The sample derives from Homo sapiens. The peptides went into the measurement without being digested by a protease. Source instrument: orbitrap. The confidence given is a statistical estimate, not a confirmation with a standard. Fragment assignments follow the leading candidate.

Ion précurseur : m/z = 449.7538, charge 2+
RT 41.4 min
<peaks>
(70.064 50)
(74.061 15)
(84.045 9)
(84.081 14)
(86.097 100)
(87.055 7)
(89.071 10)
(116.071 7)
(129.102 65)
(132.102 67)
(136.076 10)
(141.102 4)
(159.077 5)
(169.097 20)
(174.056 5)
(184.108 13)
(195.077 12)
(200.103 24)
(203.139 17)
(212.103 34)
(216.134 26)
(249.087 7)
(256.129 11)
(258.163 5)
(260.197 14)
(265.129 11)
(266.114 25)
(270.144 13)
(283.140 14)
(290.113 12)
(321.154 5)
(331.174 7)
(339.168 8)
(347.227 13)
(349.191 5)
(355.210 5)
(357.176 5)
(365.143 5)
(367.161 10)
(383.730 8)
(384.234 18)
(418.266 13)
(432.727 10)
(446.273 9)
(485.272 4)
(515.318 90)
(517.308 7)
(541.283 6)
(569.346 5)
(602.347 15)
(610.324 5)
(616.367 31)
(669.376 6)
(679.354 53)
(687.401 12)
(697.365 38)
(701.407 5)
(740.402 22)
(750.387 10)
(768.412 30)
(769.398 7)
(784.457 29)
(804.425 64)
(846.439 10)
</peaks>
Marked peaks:
| m/z | ion |
|---|---|
| 260.20 | y2 +IK |
| 616.37 | y5 +NEL |
| 687.40 | y6 +A |
| 784.46 | y7 +P |
| 212.10 | b2 +NP |
| 283.14 | b3 +A |
| 129.10 | y1-H2O |
| 383.73 | y7-H2O++ |
| 195.08 | b2-NH3 |
| 265.13 | b3-H2O |
| 266.11 | b3-NH3 |
| 87.06 | a1 |
| 184.11 | a2 |
| 339.17 | internal NEL-H2O |
| 357.18 | internal NEL |
| 70.06 | imm P |
| 84.05 | imm E-H2O |
| 84.08 | imm K-NH3 |
| 86.10 | imm L/I |
ID: NPANELIK (toss-up); NPANISVAL (long shot)
Another sequence also explains some of the peaks.
Measured neutral mass: 897.493 Da